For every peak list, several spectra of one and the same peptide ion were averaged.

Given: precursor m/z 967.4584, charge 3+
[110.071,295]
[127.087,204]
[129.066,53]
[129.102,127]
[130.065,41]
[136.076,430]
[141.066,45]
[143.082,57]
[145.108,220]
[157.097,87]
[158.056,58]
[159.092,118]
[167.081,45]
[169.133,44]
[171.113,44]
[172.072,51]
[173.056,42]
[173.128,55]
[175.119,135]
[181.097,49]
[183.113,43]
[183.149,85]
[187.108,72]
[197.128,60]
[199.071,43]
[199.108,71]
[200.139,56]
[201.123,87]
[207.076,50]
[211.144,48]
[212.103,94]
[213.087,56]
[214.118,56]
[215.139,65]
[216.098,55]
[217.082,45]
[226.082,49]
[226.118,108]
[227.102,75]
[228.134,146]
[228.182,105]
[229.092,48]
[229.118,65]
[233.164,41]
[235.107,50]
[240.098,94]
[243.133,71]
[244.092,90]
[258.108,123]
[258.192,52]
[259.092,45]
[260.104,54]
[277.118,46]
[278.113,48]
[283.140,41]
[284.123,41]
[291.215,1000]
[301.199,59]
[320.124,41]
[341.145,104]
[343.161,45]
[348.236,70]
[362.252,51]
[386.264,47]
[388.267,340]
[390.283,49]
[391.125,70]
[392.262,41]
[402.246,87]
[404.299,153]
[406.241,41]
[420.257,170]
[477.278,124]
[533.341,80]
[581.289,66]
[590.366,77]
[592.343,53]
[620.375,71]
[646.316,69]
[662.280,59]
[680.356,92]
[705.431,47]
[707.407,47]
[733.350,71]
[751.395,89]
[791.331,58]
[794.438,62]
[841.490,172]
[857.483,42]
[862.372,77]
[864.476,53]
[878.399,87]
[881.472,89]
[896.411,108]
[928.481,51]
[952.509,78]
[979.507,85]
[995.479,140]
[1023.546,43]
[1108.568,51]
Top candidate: (+144.10)-LC(+57.02)YVALDFEQEM(+15.99)AM(+15.99)AASSSSLEK(+144.10)
Chance of being right: 99%
Runners-up: none close
PTMs: an iTRAQ 4-plex tag on the N-terminus, carbamidomethylation on C2, oxidation on M12, oxidation on M14 and an iTRAQ 4-plex tag on K23; Monoisotopic mass: 2899.3533 Da; Order taken from the database: C2-Y3, F8-M14
Assignments:
- immonium Y, 136.076
- whole tag, 145.108
- b1, 258.192
- y1, 291.215
- y2-H2O, 402.246
- y2, 420.257
- y3, 533.341
- b3, 581.289
- y4, 620.375
- b4, 680.356
- y5, 707.407
- b5, 751.395
- y6, 794.438
- b6, 864.476
- y7, 881.472
- y8, 952.509
- b7, 979.507
- y9, 1023.546
- b8-H2O, 1108.568

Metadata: The sample analysed here came from Plasmodium falciparum. Fragmentation = HCD.